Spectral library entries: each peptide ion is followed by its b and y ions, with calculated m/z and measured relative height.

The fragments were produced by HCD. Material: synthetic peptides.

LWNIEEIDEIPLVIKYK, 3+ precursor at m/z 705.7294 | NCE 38
  147.113;115 "y1+"
  300.171;490 "b2+"
  310.176;318 "y2+"
  414.214;414 "b3+"
  430.784;280 "y7++"
  438.271;391 "y3+"
  527.298;58 "b4+"
  551.355;376 "y4+"
  650.424;276 "y5+"
  656.340;62 "b5+"
  763.508;162 "y6+"
  785.383;87 "b6+"
  860.560;999 "y7+"
  973.644;89 "y8+"
  1102.687;65 "y9+"
  1217.714;146 "y10+"
  1330.798;64 "y11+"
  1588.883;54 "y13+"

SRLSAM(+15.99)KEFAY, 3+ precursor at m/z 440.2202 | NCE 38
  182.081;999 "y1+"
  244.140;147 "b2+"
  253.118;53 "y2+"
  357.224;65 "b3+"
  395.716;20 "b7++"
  444.257;140 "b4+"
  460.237;108 "b8++"
  515.294;348 "b5+"
  533.771;28 "b9++"
  569.290;33 "b10++"
  662.329;330 "b6+"
  790.424;62 "b7+"

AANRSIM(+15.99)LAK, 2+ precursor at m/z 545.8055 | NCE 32
  143.081;119 "b2+"
  147.113;999 "y1+"
  218.150;723 "y2+"
  257.124;15 "b3+"
  307.174;32 "b6++"
  331.234;207 "y3+"
  380.692;886 "b7++"
  413.226;76 "b4+"
  417.747;13 "y7++"
  437.234;293 "b8++"
  472.753;79 "b9++"
  474.768;44 "y8++"
  478.269;97 "y4+"
  500.258;49 "b5+"
  510.287;59 "y9++"
  591.353;27 "y5+"
  613.342;302 "b6+"
  678.385;80 "y6+"
  760.377;657 "b7+"
  873.461;451 "b8+"
  944.498;649 "b9+"
  948.530;27 "y8+"

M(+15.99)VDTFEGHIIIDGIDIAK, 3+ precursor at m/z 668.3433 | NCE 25
  147.113;36 "y1+"
  218.150;30 "y2+"
  247.111;135 "b2+"
  331.234;29 "y3+"
  362.138;72 "b3+"
  463.186;8 "b4+"
  467.192;98 "b8++"
  523.734;110 "b9++"
  580.276;39 "b10++"
  604.356;10 "y11++"
  632.867;70 "y12++"
  636.818;11 "b11++"
  697.388;82 "y13++"
  731.393;114 "y7+"
  770.922;138 "y14++"
  821.446;188 "y15++"
  836.898;26 "b15++"
  844.477;168 "y8+"
  878.959;999 "y16++"
  928.494;136 "y17++"
  957.562;174 "y9+"
  1070.646;56 "y10+"
  1159.545;12 "b10+"
  1264.726;13 "y12+"

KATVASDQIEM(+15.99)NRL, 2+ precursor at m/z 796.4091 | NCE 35
  200.139;999 "b2+"
  288.203;139 "y2+"
  301.187;584 "b3+"
  400.255;413 "b4+"
  402.246;287 "y3+"
  471.293;322 "b5+"
  549.281;284 "y4+"
  558.325;121 "b6+"
  673.352;313 "b7+"
  678.324;501 "y5+"
  730.862;56 "b13++"
  732.362;196 "y13++"
  791.408;348 "y6+"
  801.410;167 "b8+"
  914.494;109 "b9+"
  919.467;434 "y7+"
  1034.494;216 "y8+"
  1043.537;106 "b10+"
  1121.526;819 "y9+"
  1192.563;826 "y10+"
  1291.631;216 "y11+"
  1392.679;103 "y12+"
  1463.716;100 "y13+"

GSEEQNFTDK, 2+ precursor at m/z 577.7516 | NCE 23
  145.061;359 "b2+"
  147.113;257 "y1+"
  262.140;265 "y2+"
  274.103;272 "b3+"
  363.187;586 "y3+"
  403.146;364 "b4+"
  441.204;115 "y7++"
  505.725;537 "y8++"
  510.256;419 "y4+"
  531.205;134 "b5+"
  549.241;559 "y9++"
  624.299;726 "y5+"
  752.357;999 "y6+"
  881.400;905 "y7+"
  1010.443;408 "y8+"

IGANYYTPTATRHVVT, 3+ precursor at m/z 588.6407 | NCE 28
  110.071;12 "immonium H"
  120.066;104 "y1+"
  171.113;613 "b2+"
  219.134;143 "y2+"
  242.150;199 "b3+"
  318.202;20 "y3+"
  356.193;112 "b4+"
  455.261;34 "y4+"
  491.277;823 "y9++"
  519.256;127 "b5+"
  541.801;384 "y10++"
  611.362;40 "y5+"
  623.333;423 "y11++"
  655.330;21 "b12++"
  682.320;73 "b6+"
  704.865;352 "y12++"
  712.410;140 "y6+"
  723.860;248 "b13++"
  761.886;296 "y13++"
  773.394;152 "b14++"
  783.447;138 "y7+"
  797.405;271 "y14++"
  822.928;31 "b15++"
  825.915;999 "y15++"
  884.495;113 "y8+"
  981.548;979 "y9+"
  1082.595;351 "y10+"
  1245.659;168 "y11+"